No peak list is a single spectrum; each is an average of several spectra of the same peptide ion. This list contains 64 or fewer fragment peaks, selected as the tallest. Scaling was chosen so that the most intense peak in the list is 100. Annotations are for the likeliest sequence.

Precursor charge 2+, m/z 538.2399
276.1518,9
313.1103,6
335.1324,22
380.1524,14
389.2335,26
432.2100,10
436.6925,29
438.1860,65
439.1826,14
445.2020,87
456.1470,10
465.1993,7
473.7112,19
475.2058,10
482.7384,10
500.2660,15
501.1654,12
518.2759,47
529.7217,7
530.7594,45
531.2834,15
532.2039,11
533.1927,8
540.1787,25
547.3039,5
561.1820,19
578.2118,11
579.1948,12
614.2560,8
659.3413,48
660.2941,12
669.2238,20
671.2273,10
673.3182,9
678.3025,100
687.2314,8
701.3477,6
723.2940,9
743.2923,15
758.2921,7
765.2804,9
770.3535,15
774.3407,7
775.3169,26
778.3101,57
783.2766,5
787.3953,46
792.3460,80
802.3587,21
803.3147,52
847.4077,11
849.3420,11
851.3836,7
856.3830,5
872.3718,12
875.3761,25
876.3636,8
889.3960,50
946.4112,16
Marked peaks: 276.15 (y2), 380.15 (b4-18), 389.23 (y3), 436.69 (y7-17^2+), 445.20 (y7^2+), 465.20 (y8-17^2+), 473.71 (y8^2+), 500.27 (y4-18), 501.17 (internal PNC(+57.02)E), 518.28 (y4), 529.72 (prec-17^2+), 532.20 (internal C(+57.02)ELE), 540.18 (b5-18), 614.26 (internal PNC(+57.02)EL), 660.29 (y5-18), 669.22 (b6-18), 678.30 (y5), 687.23 (b6), 743.29 (internal PNC(+57.02)ELE), 774.34 (y6-18), 775.32 (y6-17), 792.35 (y6), 872.37 (y7-17), 889.40 (y7), 946.41 (y8)
Sequence: EGPNC(+57.02)ELEK
Reliability: very high, 99%
Elemental formula: C43H70N12O18S; Matched intensity: 52%; Bonds covered: 7 of 8; Stretches of unproven order: E8-K9

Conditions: Organism of origin: Zea mays. The data were collected using CID fragmentation.